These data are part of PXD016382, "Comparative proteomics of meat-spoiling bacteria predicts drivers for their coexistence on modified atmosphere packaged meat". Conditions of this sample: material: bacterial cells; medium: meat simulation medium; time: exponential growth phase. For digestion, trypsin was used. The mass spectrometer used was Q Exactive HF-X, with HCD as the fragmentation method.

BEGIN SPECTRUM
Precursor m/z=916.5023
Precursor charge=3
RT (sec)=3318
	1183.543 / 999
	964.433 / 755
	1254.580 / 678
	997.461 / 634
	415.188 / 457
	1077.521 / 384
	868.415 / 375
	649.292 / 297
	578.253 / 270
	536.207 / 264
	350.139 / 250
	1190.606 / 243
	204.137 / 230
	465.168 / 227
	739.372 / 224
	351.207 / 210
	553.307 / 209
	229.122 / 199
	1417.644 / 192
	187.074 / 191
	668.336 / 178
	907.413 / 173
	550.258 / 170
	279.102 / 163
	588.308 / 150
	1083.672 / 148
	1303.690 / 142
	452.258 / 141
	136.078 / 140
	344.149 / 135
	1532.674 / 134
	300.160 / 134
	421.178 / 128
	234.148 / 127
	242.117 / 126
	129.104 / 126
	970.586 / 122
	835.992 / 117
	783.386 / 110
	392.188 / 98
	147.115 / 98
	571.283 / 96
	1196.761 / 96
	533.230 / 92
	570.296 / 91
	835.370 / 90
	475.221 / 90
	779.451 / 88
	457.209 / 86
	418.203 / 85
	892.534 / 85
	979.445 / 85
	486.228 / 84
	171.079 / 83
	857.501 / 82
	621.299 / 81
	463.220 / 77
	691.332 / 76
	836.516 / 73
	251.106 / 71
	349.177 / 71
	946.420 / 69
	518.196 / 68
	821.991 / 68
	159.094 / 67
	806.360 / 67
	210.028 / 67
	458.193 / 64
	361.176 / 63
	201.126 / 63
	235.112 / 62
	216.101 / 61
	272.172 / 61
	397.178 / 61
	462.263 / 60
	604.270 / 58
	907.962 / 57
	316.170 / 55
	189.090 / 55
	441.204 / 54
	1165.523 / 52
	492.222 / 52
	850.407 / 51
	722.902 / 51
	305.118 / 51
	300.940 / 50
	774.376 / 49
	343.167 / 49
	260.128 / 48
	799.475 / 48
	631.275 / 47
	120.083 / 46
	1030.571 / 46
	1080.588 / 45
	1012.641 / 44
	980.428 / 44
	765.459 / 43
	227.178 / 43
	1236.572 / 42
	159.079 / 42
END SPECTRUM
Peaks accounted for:
m/z 147.12: y1 +K
m/z 234.15: y2 +S
m/z 349.18: y3 +D
m/z 462.26: y4 +L
m/z 691.33: y6 +ND
m/z 806.36: y7 +D
m/z 907.41: y8 +T
m/z 964.43: y9 +G
m/z 1077.52: y10 +L
m/z 1190.61: y11 +L
m/z 1303.69: y12 +L
m/z 1080.59: y20++
m/z 189.09: b2 +TS
m/z 260.13: b3 +A
m/z 361.18: b4 +T
m/z 475.22: b5 +N
m/z 588.31: b6 +I
m/z 774.38: b8 +AD
m/z 1030.57: b10 +KK
m/z 722.90: b14++
m/z 779.45: b15++ +L
m/z 835.99: b16++ +L
m/z 892.53: b17++ +L
m/z 129.10: y1-H2O
m/z 946.42: y9-H2O
m/z 171.08: b2-H2O
m/z 242.12: b3-H2O
m/z 343.17: b4-H2O
m/z 457.21: b5-H2O
m/z 458.19: b5-NH3
m/z 570.30: b6-H2O
m/z 571.28: b6-NH3
m/z 316.17: int PFA
m/z 344.15: int DLD
m/z 120.08: imm(F)
Match: TSATNIADKKPFAVLLLGTDNDLDSK - confident
Mods: none
Chemical formula: C120H199N31O42
Calculated monoisotopic mass: 2746.4389 Da
Error: +16.8 ppm
Bonds covered: 18 of 25
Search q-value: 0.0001
Neutral mass: 2746.485 Da
Apparently also in the isolation window: ADIDYAWEEADTTFGK (2+), giving b2 187.07, y2 204.14, b3 300.16, y3 351.21, b4 415.19, y4 452.26, y5 553.31, b5 578.25, b6 649.29, y6 668.34, y7 739.37, b7 835.37, y8 868.42, y9 997.46, y10 1183.54, y11 1254.58, y12 1417.64, y13 1532.67